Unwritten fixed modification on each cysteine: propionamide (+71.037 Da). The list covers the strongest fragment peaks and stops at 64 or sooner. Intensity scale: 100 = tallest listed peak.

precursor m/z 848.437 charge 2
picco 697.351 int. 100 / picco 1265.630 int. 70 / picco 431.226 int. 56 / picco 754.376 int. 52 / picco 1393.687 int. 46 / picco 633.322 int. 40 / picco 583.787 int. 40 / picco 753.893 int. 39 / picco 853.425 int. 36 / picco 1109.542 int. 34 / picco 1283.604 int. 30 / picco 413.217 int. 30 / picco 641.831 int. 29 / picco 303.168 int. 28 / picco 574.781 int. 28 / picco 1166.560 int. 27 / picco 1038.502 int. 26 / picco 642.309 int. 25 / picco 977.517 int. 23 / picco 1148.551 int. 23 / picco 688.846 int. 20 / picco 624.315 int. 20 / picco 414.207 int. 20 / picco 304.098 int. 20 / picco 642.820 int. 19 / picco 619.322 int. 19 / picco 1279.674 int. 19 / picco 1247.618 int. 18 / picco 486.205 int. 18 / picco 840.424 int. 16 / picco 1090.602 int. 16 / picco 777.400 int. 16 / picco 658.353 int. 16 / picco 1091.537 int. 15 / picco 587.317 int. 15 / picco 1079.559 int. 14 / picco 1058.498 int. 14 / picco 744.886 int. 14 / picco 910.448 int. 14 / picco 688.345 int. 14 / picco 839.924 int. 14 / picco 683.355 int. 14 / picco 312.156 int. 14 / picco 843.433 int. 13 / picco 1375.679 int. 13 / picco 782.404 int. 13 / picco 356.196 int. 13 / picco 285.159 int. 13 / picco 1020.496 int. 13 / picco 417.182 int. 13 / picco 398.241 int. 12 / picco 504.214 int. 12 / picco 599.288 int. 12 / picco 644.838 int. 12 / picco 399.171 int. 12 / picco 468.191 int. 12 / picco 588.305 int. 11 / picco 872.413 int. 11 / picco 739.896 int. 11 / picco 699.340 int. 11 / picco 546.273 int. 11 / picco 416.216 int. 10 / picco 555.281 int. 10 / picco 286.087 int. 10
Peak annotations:
303.17,y(3)
431.23,y(4)
587.32,y(6)
658.35,y(7)
843.43,y(9)
1079.56,y(11)
1279.67,y(13)
304.10,b(2)
417.18,b(3)
504.21,b(4)
853.43,b(7)
910.45,b(8)
1038.50,b(9)
1109.54,b(10)
555.28,b(10)++
1166.56,b(11)
583.79,b(11)++
1265.63,b(12)
633.32,b(12)++
1393.69,b(13)
697.35,b(13)++
753.89,b(14)++
782.40,b(15)++
285.16,y(3)-H2O
413.22,y(4)-H2O
286.09,b(2)-H2O
399.17,b(3)-H2O
486.21,b(4)-H2O
599.29,b(5)-H2O
1020.50,b(9)-H2O
1091.54,b(10)-H2O
546.27,b(10)-H2O++
1148.55,b(11)-H2O
574.78,b(11)-H2O++
1247.62,b(12)-H2O
624.32,b(12)-H2O++
1375.68,b(13)-H2O
688.35,b(13)-H2O++
744.89,b(14)-H2O++
839.92,parent-NH3++
356.20,internal VGQA
398.24,internal GVQI
688.85,b(13)-H2O++ isotope
840.42,parent-NH3++ isotope
ID: ECISIHVGQAGVQIGN, probability 99%
Modified residues: only the fixed ones | Monoisotopic mass: 1694.8410 Da | Share of listed intensity explained: 74% | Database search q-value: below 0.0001 | Measured neutral mass: 1694.859 Da | Peptide ends: one end was not made by the enzyme

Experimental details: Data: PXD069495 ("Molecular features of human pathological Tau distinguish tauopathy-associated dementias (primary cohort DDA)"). The biological source of the sample is Homo sapiens. The digest was prepared with trypsin. Mass spectrometer used: timsTOF Pro.